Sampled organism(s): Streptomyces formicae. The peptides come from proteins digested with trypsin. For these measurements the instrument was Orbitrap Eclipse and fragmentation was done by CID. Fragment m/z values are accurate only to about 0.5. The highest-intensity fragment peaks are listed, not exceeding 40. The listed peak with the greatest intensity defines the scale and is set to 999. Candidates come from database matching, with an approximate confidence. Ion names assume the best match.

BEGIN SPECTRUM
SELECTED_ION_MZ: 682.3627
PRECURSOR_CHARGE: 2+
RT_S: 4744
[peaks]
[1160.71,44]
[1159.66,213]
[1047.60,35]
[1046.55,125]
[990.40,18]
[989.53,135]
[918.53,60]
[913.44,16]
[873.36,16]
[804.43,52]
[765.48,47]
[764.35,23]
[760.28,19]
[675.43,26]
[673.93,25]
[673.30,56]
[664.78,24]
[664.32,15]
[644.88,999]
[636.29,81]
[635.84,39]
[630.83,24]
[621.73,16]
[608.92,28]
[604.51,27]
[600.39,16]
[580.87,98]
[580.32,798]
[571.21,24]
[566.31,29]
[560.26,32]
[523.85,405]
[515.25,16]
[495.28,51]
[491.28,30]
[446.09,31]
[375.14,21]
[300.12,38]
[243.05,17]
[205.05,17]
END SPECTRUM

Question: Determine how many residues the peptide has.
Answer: It contains 10 residues.

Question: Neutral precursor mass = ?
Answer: That works out to 1362.711 Da: (m/z − 1.00728) × 2.

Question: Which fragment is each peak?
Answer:
- y(2) +EG, 205.05
- y(4) +GL, 375.14
- y(5) +A, 446.09
- y(6) +N, 560.26
- b(1) +(tmtpro)-W, 491.28
- b(2) +I, 604.51
- b(3) +A, 675.43
- b(4) +E, 804.43
- b(5) +N, 918.53
- b(6) +A, 989.53
- b(7) +G, 1046.55
- b(8) +L, 1159.66
- y(3)-H2O, 300.12
- precursor-H2O 2+, 673.30
- b(6) 13C, 990.40
- b(7) 13C, 1047.60
- b(8) 13C, 1160.71

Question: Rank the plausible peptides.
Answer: (tmtpro)-WIAENAGLEG
Assignment confidence: 99%

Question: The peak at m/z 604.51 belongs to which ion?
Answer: The ion observed at m/z 604.51 is b(2). It represents the first 2 residues (WI), charge 1+.

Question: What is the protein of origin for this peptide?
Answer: Chaperonin GroEL (groEL, A0A291QDT9), residues 453 to 462; the same sequence is also encoded elsewhere (other genes: 1).